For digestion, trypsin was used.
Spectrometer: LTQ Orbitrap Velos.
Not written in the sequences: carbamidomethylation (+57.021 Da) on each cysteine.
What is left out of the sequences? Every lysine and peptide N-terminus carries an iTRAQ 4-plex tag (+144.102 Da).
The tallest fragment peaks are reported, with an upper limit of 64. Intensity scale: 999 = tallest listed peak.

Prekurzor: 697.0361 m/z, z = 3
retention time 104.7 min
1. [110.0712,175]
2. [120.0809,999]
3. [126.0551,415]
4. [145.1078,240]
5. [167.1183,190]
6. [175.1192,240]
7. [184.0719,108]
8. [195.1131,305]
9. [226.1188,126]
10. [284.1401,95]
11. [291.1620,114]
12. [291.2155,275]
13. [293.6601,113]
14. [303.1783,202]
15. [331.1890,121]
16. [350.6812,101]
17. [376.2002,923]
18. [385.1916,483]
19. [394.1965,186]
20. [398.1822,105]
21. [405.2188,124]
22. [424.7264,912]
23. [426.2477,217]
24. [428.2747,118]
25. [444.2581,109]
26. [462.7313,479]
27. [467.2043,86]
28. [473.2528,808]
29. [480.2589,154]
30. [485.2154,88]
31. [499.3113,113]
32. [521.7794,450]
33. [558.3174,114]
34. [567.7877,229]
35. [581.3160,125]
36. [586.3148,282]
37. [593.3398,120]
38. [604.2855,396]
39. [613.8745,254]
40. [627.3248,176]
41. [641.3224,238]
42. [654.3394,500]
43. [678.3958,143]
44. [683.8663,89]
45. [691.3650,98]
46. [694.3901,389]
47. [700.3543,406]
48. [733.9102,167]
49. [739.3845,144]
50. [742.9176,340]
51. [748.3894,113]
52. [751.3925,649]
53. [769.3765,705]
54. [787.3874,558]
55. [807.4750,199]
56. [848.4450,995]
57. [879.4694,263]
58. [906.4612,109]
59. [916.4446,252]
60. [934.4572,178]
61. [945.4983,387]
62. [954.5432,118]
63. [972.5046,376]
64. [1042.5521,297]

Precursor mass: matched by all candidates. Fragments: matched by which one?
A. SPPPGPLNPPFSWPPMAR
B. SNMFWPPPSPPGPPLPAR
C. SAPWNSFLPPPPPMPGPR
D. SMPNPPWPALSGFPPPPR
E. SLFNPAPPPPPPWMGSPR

Answer: C
Matches among the b and y ions: 2 for A, 1 for B, 16 for C, 1 for D and 1 for E.

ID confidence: 99%
Explained peaks: 175.1192: y1 | 426.2477: y4 | 654.3394: y6 | 751.3925: y7 | 376.2002: y7++ | 848.4450: y8 | 424.7264: y8++ | 945.4983: y9 | 473.2528: y9++ | 1042.5521: y10 | 521.7794: y10++ | 303.1783: b2 | 586.3148: b4 | 700.3543: b5 | 787.3874: b6 | 934.4572: b7 | 769.3765: b6-H2O | 916.4446: b7-H2O | 558.3174: a4 | 906.4612: a7 | 167.1183: int(PP-CO) | 195.1131: int(PP) | 284.1401: int(PW) | 398.1822: int(PWN) | 485.2154: int(PWNS) | 120.0809: imm F | 145.1078: tag ion